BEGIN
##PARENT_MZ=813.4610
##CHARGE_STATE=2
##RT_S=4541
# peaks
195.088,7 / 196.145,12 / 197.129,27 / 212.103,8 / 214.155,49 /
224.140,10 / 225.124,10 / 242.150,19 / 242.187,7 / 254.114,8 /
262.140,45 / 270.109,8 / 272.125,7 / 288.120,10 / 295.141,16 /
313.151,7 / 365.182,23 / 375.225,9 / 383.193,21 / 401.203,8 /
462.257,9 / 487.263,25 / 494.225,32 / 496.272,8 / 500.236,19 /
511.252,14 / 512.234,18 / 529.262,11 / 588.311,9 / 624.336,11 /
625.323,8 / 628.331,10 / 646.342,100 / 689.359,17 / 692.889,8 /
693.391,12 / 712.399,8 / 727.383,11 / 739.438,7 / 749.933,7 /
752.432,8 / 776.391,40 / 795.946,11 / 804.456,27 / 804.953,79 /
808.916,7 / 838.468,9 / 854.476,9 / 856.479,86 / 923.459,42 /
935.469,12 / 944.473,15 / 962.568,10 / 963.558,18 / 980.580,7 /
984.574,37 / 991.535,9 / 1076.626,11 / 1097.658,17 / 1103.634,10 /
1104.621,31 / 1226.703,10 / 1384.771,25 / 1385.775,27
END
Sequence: QLGTEIKPIPSSIDK, 0.99
Chemical formula: C72H124N18O24
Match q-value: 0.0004
Neutral mass: 1624.907 Da
Peptide ends: one end was not made by the enzyme
Order not fixed by the main ion series: Q1-L2, G3-T4, P8-I9, P10-S11, D14-K15
Peaks accounted for:
y2	262.140
y3	375.225
y4	462.257
y6	646.342
y8	856.479
y9	984.574
y10	1097.658
y11	1226.703
y13	1384.771
y13 2+	692.889
b2	242.150
b5	529.262
b9	980.580
y6-H2O	628.331
y8-H2O	838.468
b2-H2O	224.140
b2-NH3	225.124
b4-NH3	383.193
b5-H2O	511.252
b5-NH3	512.234
b6-H2O	624.336
b6-NH3	625.323
b7-H2O	752.432
b9-H2O	962.568
b9-NH3	963.558
a2	214.155
p-H2O 2+	804.456
p-NH3 2+	804.953
internal-IK	242.187
internal-PSS-H2O	254.114
internal-GTE-H2O	270.109
internal-PSS	272.125
internal-GTE	288.120
internal-LGTE	401.203
internal-PSSID	500.236
y13 2+ 13C	693.391
y13 13C	1385.775

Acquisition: This sample is of Danio rerio origin. Peptides were generated by digestion with trypsin. Fragmentation type: HCD.